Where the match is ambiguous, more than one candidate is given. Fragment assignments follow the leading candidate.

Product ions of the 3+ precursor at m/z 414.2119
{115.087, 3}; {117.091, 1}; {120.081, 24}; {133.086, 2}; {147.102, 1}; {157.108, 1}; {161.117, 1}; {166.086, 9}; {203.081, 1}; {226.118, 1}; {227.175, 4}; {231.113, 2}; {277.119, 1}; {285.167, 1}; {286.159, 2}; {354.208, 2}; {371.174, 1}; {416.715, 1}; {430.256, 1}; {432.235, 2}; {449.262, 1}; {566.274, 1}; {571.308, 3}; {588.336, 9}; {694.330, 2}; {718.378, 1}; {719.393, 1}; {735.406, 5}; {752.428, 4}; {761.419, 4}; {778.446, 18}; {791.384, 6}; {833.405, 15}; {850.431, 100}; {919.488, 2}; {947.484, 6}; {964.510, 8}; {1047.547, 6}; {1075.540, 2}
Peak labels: 850.43 b6+, 120.08 imm F, 833.41 b6-NH3+, 166.09 y1+, 588.34 b4+, 947.48 b7+, 791.38 y6-H2O+, 1047.55 a8+, 735.41 b5+, 571.31 b4-NH3+, 286.16 b4-NH3++, 432.24 b3+, 1075.54 b8+, 919.49 a7+, 416.72 b6-H2O++, 285.17 b2+, 226.12 internal-PQ, 277.12 y2-NH3+, 566.27 internal-FRFD, 718.38 b5-NH3+
Best candidate: RQFRFDPQF
Chance of being right: 99%
Could also be: none close
PTMs: none; Chemical formula: C58H81N17O14; Monoisotopic mass: 1239.6149 Da; Matched intensity: 77%; Bond coverage: 7 of 8; From protein: HLA class II histocompatibility antigen, DQ alpha 1 chain (HLA-DQA1, P01909); Protein positions: 75-83; Observed mass: 1239.614 Da; Order not fixed by the main ion series: R1-Q2

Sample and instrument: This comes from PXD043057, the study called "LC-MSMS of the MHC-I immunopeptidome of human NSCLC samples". This sample is of Homo sapiens origin. The sample: material: lung tumor tissue; clinical group: non-small cell lung carcinoma; extract: MHC class I immunoprecipitation (W6/32), eluted peptides. There was no protease digestion in this experiment. Data acquired on orbitrap.